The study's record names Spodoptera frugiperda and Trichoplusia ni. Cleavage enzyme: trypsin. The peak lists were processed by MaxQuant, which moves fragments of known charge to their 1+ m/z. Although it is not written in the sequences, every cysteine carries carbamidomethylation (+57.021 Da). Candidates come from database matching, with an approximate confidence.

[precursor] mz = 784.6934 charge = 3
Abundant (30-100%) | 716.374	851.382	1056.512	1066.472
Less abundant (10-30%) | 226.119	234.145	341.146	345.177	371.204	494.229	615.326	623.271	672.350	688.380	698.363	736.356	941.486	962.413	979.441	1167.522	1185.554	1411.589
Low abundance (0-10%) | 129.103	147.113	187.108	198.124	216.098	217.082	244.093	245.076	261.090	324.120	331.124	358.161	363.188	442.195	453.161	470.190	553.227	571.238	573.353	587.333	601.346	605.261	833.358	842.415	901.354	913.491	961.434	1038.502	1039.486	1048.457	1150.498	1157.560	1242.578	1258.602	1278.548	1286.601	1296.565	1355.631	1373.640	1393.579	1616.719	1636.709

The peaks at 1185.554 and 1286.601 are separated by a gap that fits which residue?
Observed 101.047, residue mass 101.048, matched to threonine (T).

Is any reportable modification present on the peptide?
No modification to report.

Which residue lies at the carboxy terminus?
Lysine (K)

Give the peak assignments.
147.113 (y1 +K) | 234.145 (y2 +S) | 363.188 (y3 +E) | 494.229 (y4 +M) | 623.271 (y5 +E) | 736.356 (y6 +I) | 851.382 (y7 +D) | 979.441 (y8 +Q) | 1066.472 (y9 +S) | 1167.522 (y10 +T) | 1296.565 (y11 +E) | 1411.589 (y12 +D) | 1636.709 (y14 +PQ) | 371.204 (b3 +DVR) | 615.326 (b5 +PF) | 716.374 (b6 +T) | 941.486 (b8 +PQ) | 1056.512 (b9 +D) | 1185.554 (b10 +E) | 1286.601 (b11 +T) | 1373.640 (b12 +S) | 1616.719 (b14 +QD) | 129.103 (y1-H2O) | 345.177 (y3-H2O) | 605.261 (y5-H2O) | 961.434 (y8-H2O) | 962.413 (y8-NH3) | 1048.457 (y9-H2O) | 1150.498 (y10-NH3) | 1278.548 (y11-H2O) | 1393.579 (y12-H2O) | 226.119 (b4-NH3++) | 698.363 (b6-H2O) | 1038.502 (b9-H2O) | 1039.486 (b9-NH3) | 1355.631 (b12-H2O) | 187.108 (a2) | 587.333 (a5) | 688.380 (a6) | 913.491 (a8) | 1157.560 (a10) | 1258.602 (a11) | 216.098 (int. SQ) | 217.082 (int. ES) | 244.093 (int. QD) | 245.076 (int. DE) | 261.090 (int. EM) | 331.124 (int. SQD) | 341.146 (int. PQD) | 358.161 (int. DIE) | 442.195 (int. TPQD) | 470.190 (int. PQDE) | 571.238 (int. PQDET)

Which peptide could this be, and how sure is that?
DVRPFTPQDETSQDIEMESK
P(correct): 99%